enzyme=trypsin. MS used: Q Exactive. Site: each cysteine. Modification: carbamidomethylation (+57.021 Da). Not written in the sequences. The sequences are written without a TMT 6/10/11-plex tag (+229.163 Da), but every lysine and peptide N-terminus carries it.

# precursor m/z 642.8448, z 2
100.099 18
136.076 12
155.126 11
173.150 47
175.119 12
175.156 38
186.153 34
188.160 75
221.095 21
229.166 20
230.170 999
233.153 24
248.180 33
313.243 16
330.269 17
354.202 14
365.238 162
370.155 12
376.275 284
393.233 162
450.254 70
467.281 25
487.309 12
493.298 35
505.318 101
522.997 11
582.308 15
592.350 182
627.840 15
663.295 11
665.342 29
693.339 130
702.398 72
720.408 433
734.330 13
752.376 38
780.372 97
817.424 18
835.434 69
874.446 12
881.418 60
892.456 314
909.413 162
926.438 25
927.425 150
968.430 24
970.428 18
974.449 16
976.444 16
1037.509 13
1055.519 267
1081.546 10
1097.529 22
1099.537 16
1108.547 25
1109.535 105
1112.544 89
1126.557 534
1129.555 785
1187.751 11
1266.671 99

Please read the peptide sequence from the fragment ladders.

The 2+ precursor ion, m/z 642.8448, has neutral mass 1283.675 Da.

Here is the y series, read from the C-terminus and starting from water plus a proton (19.018):
y1 376.275: +357.257 = K(+229.16)
y2 505.318: +129.043 = E
y3 592.350: +87.032 = S
y4 720.408: +128.058 = Q
y5 835.434: +115.026 = D
y6 892.456: +57.022 = G
Gap from the last y ion to MH+: 392.23 = Y with the terminal +229.16

b ions, from the N-terminus, starting at a proton (1.007):
b1 393.233: +392.226 = Y with the terminal +229.16
b2 450.254: +57.021 = G
b4 693.339: +243.085 = a gap (could be D + Q, or E + N, or G + W, in either order)
b5 780.372: +87.033 = S
b6 909.413: +129.041 = E
Remainder from the last b ion to MH+ minus water: 357.26 = K(+229.16)

YGDQSEK is the matched peptide, and its calculated mass is 1283.676 Da.

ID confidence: confident
Annotation: imm(Y) 136.076, intact tag 230.170, a1+ 365.238, y1+ 376.275, b1+ 393.233, b2+ 450.254, y2-H2O+ 487.309, y2+ 505.318, y3+ 592.350, a4+ 665.342, b4+ 693.339, y4-H2O+ 702.398, y4+ 720.408, a5+ 752.376, b5+ 780.372, y5-H2O+ 817.424, y5+ 835.434, y6-H2O+ 874.446, a6+ 881.418, y6+ 892.456, b6+ 909.413